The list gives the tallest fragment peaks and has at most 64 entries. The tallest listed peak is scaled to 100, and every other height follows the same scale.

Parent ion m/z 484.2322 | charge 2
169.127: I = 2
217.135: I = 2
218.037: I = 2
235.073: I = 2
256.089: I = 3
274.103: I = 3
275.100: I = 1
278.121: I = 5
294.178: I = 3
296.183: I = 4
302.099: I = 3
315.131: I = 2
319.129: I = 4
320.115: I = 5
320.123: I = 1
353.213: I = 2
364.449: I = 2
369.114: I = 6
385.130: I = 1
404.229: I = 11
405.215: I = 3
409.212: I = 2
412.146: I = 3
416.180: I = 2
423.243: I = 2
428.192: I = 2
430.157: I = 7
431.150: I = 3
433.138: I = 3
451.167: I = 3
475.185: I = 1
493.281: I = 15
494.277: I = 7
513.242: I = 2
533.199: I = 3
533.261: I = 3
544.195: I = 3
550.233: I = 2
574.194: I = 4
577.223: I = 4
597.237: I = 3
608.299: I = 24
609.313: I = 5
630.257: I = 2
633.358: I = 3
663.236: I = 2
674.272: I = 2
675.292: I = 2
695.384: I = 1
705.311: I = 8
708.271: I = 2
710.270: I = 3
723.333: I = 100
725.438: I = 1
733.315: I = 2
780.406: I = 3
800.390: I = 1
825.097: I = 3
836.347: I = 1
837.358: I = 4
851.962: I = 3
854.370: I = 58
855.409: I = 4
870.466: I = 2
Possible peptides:
#1 LMDDAQFK - 99%
Elemental formula: C42H66N10O14S; Theoretical neutral mass: 966.4481 Da; Residues the ladder does not order: A5-Q6, F7-K8
Fragment assignments: 217.14 is a2; 294.18 is y2; 302.10 is internal-DDA; 315.13 is internal-DAQ; 404.23 is y3-H2O; 405.22 is y3-NH3; 430.16 is internal-DDAQ; 433.14 is internal-MDDA; 475.19 is b4; 493.28 is y4; 608.30 is y5; 674.27 is b6; 705.31 is y6-H2O; 723.33 is y6; 836.35 is y7-H2O; 837.36 is y7-NH3; 854.37 is y7

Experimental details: Sample from Flavobacterium johnsoniae. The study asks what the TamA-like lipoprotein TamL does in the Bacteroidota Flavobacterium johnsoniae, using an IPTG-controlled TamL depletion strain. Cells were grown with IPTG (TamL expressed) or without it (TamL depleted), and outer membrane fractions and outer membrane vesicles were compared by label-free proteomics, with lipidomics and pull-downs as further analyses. Sample conditions: medium: CYE medium. Digestion protease: trypsin. The spectra were recorded on timsTOF Pro.